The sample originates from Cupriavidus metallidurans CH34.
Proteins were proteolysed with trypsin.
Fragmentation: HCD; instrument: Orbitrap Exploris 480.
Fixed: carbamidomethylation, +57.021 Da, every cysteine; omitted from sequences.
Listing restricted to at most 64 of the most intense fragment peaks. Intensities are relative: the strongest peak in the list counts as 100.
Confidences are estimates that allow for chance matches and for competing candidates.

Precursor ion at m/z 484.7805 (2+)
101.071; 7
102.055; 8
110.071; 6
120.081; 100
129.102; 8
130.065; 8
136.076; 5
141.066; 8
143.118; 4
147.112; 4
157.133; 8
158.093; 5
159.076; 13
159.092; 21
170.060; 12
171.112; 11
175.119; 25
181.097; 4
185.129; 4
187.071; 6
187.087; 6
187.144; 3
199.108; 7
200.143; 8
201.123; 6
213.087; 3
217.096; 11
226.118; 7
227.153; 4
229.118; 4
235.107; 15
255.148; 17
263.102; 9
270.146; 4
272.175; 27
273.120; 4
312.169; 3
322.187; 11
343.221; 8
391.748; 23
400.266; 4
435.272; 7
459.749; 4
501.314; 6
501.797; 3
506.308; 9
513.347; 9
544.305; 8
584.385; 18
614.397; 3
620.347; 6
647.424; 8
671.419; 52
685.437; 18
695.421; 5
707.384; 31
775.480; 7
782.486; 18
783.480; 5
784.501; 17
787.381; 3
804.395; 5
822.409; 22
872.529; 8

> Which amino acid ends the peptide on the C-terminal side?
Arginine, symbol R.

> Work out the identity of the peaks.
m/z 175.119: y1
m/z 272.175: y2
m/z 400.266: y3
m/z 513.347: y4
m/z 584.385: y5
m/z 685.437: y6
m/z 343.221: y6++
m/z 782.486: y7
m/z 391.748: y7++
m/z 187.071: b2
m/z 158.093: y1-NH3
m/z 255.148: y2-NH3
m/z 159.076: a2
m/z 270.146: internal PTA
m/z 102.055: imm(E)

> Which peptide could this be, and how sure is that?
GEPTALKPR
Conf.: high, 99%
Other candidates: none

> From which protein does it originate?
Carboxymethylenebutenolidase (Dienelactone hydrolase) (Rmet_2622, Q1LK27), residues 194 to 202.